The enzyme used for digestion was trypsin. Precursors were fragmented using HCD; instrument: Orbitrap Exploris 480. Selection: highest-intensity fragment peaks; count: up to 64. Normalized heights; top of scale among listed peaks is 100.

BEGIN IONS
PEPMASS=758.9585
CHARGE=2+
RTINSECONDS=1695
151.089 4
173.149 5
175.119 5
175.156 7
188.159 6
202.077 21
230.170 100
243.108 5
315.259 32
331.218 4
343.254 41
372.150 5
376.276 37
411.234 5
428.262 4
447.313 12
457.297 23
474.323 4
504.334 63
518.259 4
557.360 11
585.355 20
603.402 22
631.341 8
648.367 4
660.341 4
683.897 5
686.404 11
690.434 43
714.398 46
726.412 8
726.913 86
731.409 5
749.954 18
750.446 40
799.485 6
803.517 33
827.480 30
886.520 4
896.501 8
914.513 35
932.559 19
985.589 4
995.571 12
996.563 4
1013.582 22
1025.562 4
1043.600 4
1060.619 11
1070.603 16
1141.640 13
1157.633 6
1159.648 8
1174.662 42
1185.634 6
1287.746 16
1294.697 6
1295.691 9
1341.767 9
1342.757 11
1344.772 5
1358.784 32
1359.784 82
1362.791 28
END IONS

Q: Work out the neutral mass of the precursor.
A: Neutral mass: 1515.902 Da; formula: (m/z − 1.00728) × 2.

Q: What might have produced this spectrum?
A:
1. [TMT6plex]-INQELSVGAK[TMT6plex], 0.99

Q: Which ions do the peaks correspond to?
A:
y1+ +K[TMT6plex]	376.276
y2+ +A	447.313
y3+ +G	504.334
y4+ +V	603.402
y5+ +S	690.434
y6+ +L	803.517
y7+ +E	932.559
y8+ +Q	1060.619
y9+ +N	1174.662
b1+ +[TMT6plex]-I	343.254
b2+ +N	457.297
b3+ +Q	585.355
b4+ +E	714.398
b5+ +L	827.480
b6+ +S	914.513
b7+ +V	1013.582
b8+ +G	1070.603
b9+ +A	1141.640
y8-NH3+	1043.600
y9-NH3+	1157.633
b6-H2O+	896.501
b7-H2O+	995.571
b7-NH3+	996.563
a1+	315.259
a3+	557.360
a4+	686.404
a5+	799.485
a6+	886.520
a7+	985.589
parent-H2O++	749.954
parent-NH3++	750.446
int NQ	243.108
int NQE	372.150
tag ion	230.170